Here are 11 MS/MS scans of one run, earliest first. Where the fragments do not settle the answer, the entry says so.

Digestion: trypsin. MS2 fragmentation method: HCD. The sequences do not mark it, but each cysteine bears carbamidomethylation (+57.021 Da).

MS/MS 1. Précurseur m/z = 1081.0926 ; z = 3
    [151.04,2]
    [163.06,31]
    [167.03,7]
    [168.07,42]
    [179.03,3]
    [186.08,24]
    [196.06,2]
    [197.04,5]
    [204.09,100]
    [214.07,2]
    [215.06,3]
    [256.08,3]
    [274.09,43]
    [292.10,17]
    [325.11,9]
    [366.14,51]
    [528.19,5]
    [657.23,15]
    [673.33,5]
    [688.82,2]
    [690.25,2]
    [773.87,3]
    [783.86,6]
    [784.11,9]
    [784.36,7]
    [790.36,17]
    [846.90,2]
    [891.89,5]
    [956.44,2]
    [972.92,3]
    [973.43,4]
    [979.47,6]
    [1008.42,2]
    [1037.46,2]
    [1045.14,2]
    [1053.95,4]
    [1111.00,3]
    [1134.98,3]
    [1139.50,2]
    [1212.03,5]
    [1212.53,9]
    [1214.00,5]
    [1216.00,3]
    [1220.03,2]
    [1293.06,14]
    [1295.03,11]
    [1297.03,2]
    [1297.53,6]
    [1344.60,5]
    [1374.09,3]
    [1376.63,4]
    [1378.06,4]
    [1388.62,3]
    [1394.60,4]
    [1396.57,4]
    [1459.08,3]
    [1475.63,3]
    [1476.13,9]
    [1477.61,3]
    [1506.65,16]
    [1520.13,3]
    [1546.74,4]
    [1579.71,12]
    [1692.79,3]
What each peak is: none made
Proposed peptides: unidentified

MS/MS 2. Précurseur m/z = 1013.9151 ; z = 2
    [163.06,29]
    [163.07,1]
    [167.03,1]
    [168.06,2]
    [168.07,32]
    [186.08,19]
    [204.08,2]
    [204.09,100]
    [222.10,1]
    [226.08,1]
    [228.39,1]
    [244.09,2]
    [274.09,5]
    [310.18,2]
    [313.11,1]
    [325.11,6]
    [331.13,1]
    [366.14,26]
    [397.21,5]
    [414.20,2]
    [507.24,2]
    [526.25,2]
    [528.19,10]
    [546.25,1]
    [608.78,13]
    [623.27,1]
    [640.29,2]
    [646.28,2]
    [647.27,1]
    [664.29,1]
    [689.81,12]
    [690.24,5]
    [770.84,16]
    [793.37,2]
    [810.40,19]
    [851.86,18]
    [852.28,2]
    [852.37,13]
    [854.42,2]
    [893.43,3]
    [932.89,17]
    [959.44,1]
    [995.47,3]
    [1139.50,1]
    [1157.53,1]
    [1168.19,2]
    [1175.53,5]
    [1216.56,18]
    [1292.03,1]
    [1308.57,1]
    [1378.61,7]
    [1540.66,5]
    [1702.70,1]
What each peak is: y2 310.18 | y3 397.21 | y4 526.25 | y5 640.29 | b4 414.20 | b6 664.29 | y5-17 623.27 | b6-18 646.28 | b6-17 647.27 | HexNAc-2H2O 168.07 | HexNAc-H2O 186.08 | HexNAc 204.09 | HexHexNAc 366.14 | Y1(2+) 507.24 | Hex2HexNAc 528.19 | Y2(2+) 608.78 | Y3(2+) 689.81 | Y4(2+) 770.84 | Y0 810.40 | Y5(2+) 851.86 | Y2 1216.56 | Y3 1378.61 | Y4 1540.66 | Y5 1702.70 | int. NE-18 226.08 | int. NE 244.09 | int. NES-18 313.11 | int. NES 331.13
Proposed peptides: {"GIN[+1216.4229]ESYK": "90%"}
Calculated mass: 2025.8148 Da
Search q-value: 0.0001
Stretches of unproven order: G1-I2

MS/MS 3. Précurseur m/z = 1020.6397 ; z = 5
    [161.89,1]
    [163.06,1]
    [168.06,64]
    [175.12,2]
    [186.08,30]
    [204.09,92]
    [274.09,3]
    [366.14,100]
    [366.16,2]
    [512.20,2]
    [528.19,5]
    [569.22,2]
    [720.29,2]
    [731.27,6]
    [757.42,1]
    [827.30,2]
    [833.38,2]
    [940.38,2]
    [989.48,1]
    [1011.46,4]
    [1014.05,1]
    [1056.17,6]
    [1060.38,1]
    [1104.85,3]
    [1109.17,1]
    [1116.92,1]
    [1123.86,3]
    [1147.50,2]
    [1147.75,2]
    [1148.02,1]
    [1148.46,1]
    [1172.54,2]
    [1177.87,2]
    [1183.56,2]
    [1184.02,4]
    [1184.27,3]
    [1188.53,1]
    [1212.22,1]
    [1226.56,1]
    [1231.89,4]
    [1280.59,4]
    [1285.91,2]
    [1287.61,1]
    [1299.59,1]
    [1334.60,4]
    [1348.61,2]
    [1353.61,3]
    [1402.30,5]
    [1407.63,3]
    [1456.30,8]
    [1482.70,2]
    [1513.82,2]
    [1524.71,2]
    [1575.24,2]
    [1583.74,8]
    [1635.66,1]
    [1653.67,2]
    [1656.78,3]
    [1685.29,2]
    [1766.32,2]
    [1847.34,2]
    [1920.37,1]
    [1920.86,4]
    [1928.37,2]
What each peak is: none made
Proposed peptides: no peptide assigned

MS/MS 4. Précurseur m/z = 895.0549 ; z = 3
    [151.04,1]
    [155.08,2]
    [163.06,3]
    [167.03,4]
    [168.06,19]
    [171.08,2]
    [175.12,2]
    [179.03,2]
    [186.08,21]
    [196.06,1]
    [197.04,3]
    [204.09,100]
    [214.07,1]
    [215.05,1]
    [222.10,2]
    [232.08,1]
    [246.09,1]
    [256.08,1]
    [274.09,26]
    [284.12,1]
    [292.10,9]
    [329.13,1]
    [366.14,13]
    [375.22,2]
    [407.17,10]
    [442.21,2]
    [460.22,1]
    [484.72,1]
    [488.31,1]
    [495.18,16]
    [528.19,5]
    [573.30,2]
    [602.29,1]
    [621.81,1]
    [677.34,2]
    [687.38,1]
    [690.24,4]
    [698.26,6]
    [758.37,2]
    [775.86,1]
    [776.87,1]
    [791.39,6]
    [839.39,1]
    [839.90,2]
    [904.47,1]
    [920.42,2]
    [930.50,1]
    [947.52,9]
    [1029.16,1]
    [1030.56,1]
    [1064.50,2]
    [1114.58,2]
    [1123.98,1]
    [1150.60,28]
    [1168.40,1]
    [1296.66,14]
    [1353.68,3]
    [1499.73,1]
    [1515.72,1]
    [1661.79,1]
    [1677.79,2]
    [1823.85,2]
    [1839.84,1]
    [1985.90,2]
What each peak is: y3 375.22 | y4 488.31 | b2 246.09 | b4 460.22 | b5 573.30 | b3-18 329.13 | b4-18 442.21 | HexNAc-2H2O 168.06 | HexNAc-H2O 186.08 | HexNAc 204.09 | NeuAc-H2O 274.09 | NeuAc 292.10 | HexHexNAc 366.14 | Hex2HexNAc 528.19 | Y2(2+) 677.34 | Y3(2+) 758.37 | Y4(2+) 839.39 | Y5(2+) 920.42 | Y0 947.52 | Y1 1150.60 | Y1+Fuc 1296.66 | Y2 1353.68 | Y2+Fuc 1499.73 | Y3 1515.72 | Y4 1677.79 | Y5 1839.84 | Y4(2+)+i 839.90
Proposed peptides: {"N[+1735.6293]MTLLVEK": "90%"}
Calculated mass: 2682.1450 Da
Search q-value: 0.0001
Stretches of unproven order: N1-M2, T3-L4, V6-K8

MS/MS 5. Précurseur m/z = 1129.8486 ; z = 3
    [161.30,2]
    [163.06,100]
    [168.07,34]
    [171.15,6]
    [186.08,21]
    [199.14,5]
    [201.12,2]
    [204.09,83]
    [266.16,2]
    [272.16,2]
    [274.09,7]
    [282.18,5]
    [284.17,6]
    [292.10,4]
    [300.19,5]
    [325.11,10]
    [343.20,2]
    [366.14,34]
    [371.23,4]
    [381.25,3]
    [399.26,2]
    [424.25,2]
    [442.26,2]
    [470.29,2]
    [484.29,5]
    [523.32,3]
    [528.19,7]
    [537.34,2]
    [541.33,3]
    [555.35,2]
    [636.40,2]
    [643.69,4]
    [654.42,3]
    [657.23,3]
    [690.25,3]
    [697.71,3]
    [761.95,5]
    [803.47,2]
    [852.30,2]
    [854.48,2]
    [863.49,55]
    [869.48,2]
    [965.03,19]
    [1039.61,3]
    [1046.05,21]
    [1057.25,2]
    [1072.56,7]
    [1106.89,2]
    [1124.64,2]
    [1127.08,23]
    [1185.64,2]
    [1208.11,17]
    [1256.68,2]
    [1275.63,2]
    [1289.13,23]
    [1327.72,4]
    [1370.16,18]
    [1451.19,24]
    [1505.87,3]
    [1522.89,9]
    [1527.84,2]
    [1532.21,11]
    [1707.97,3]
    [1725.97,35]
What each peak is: y2 284.17 | y4 484.29 | y8 869.48 | y11 1124.64 | b2 199.14 | b3 300.19 | b4 399.26 | b5 470.29 | b6 541.33 | b7 654.42 | b11 1039.61 | y2-18 266.16 | b3-18 282.18 | b4-18 381.25 | b6-18 523.32 | b7-18 636.40 | a2 171.15 | HexNAc-2H2O 168.07 | HexNAc-H2O 186.08 | HexNAc 204.09 | HexHexNAc 366.14 | Hex2HexNAc 528.19 | Y2(3+) 643.69 | Y3(3+) 697.71 | Y0(2+) 761.95 | Y1(2+) 863.49 | Y2(2+) 965.03 | Y3(2+) 1046.05 | Y4(2+) 1127.08 | Y5(2+) 1208.11 | Y0 1522.89 | Y1 1725.97 | int. VT 201.12 | int. TVA 272.16 | int. TVAA 343.20 | int. VTVA 371.23
Proposed peptides: {"VVTVAALGTNISIHK, glycosylated (about 1865 Da of glycan, composition uncertain)": "90%"}

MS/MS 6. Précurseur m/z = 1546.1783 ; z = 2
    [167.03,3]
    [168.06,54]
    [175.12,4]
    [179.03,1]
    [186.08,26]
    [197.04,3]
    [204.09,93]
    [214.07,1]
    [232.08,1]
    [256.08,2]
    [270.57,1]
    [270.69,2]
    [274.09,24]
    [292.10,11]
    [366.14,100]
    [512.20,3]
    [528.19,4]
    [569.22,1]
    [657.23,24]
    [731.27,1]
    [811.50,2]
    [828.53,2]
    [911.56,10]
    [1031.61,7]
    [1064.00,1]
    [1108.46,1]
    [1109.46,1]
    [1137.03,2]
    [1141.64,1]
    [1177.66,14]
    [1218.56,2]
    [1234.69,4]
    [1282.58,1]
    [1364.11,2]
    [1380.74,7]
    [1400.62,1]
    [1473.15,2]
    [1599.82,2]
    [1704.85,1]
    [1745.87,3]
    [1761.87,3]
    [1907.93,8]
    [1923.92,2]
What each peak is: none made
Proposed peptides: no confident match

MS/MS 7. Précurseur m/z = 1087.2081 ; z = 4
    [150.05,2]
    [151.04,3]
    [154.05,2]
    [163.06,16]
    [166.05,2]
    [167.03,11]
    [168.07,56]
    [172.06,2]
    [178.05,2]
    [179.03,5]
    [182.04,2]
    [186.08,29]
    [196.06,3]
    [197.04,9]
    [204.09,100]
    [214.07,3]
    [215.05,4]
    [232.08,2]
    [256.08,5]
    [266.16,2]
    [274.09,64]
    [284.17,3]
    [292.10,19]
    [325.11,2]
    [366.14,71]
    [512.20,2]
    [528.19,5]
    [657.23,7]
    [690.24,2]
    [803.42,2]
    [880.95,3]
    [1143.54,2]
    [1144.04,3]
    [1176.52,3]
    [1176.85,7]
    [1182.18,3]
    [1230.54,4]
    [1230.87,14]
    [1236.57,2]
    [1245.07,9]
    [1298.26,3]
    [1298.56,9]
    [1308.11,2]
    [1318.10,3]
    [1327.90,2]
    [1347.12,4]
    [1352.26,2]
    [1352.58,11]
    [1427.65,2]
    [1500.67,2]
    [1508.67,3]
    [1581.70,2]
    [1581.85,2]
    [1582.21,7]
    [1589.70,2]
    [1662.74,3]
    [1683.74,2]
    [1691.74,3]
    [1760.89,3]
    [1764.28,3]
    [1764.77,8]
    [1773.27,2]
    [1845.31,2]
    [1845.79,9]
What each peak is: none made
Proposed peptides: no reliable match

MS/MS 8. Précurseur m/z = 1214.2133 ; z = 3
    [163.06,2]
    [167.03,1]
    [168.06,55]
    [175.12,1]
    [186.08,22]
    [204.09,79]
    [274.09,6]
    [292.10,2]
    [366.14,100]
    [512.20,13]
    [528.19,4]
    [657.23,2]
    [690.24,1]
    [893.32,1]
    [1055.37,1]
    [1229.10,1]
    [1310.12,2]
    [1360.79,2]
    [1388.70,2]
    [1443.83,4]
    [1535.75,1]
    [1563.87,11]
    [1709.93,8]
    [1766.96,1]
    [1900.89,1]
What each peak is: none made
Proposed peptides: unidentified

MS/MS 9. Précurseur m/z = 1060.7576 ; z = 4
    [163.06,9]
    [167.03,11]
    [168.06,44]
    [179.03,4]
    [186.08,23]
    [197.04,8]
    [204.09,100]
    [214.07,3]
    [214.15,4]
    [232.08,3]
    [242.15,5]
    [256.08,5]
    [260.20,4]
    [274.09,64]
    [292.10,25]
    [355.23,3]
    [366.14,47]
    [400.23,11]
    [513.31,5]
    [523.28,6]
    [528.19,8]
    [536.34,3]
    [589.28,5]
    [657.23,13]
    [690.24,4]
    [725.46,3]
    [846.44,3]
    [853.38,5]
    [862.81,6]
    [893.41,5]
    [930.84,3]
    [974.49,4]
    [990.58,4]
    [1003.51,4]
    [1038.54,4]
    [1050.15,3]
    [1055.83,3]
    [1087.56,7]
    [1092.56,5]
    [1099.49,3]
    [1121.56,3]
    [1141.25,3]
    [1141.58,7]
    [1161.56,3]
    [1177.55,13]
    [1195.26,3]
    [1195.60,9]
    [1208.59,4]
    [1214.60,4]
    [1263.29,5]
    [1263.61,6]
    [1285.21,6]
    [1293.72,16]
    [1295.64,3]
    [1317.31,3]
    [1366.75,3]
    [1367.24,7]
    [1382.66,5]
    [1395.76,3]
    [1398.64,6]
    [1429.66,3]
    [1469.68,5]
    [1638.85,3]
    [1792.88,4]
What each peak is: y4 400.23 | y5 513.31 | y7 725.46 | y10 990.58 | b2 242.15 | b3 355.23 | b5-17 523.28 | a2 214.15 | HexNAc-2H2O 168.06 | HexNAc-H2O 186.08 | HexNAc 204.09 | NeuAc-H2O 274.09 | NeuAc 292.10 | HexHexNAc 366.14 | Hex2HexNAc 528.19 | HexHexNAcNeuAc 657.23 | Y1(3+) 862.81 | Y4(3+) 1038.54 | Y5(3+) 1092.56 | Y1(2+) 1293.72 | Y1+Fuc(2+) 1366.75 | Y1+Fuc(2+)+i 1367.24
Proposed peptides: {"QLINALQIN[+1856.6556]NTAVGHALVLPAGR": "90%"}
Calculated mass: 4239.0051 Da
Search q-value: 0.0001
Stretches of unproven order: Q1-L2, N4-V13, G14-A16, L17-V18, P20-R23

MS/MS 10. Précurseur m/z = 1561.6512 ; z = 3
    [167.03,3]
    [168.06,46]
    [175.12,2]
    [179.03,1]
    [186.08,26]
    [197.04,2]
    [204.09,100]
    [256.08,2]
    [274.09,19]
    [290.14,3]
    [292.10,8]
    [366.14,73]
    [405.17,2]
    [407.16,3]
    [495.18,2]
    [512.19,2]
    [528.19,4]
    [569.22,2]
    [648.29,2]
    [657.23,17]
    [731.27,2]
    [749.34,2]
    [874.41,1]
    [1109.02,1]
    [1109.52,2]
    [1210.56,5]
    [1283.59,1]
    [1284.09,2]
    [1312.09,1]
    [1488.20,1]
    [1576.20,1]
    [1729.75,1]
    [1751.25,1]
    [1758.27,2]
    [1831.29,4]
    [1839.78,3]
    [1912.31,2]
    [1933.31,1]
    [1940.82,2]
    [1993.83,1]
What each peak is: y1 175.12 | y2 290.14 | y3 405.17 | y6 648.29 | y7 749.34 | HexNAc-2H2O 168.06 | HexNAc-H2O 186.08 | HexNAc 204.09 | NeuAc-H2O 274.09 | NeuAc 292.10 | HexHexNAc 366.14 | HexHexNAcFuc 512.19 | Hex2HexNAc 528.19 | HexHexNAcNeuAc 657.23 | Y0(2+) 1109.02 | Y1(2+) 1210.56 | Y1+Fuc(2+) 1283.59 | Y2(2+) 1312.09 | Y0(2+)+i 1109.52 | Y1+Fuc(2+)+i 1284.09
Proposed peptides: {"SLGSGGSVSQLFSN[+2465.8937]FTGSVDDR": "90%"}
Calculated mass: 4681.9282 Da
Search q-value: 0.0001
Stretches of unproven order: S1-F15, G17-V19

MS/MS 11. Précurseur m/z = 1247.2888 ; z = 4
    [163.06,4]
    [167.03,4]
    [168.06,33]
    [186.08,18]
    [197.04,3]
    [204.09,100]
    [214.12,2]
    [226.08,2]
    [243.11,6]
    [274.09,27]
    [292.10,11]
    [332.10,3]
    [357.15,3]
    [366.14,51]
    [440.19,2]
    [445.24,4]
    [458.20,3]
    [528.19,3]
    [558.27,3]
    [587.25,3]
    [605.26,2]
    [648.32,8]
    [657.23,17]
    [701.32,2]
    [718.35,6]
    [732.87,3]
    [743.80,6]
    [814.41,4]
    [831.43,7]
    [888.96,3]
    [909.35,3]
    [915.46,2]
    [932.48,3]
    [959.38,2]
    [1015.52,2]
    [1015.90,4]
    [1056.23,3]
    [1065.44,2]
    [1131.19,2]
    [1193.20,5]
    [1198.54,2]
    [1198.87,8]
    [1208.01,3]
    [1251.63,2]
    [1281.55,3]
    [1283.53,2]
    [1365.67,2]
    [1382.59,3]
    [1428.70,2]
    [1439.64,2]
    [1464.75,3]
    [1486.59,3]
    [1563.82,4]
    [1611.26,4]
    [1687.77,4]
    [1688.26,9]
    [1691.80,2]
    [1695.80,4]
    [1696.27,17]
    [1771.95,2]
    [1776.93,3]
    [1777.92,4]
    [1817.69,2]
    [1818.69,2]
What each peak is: none made
Proposed peptides: no reliable match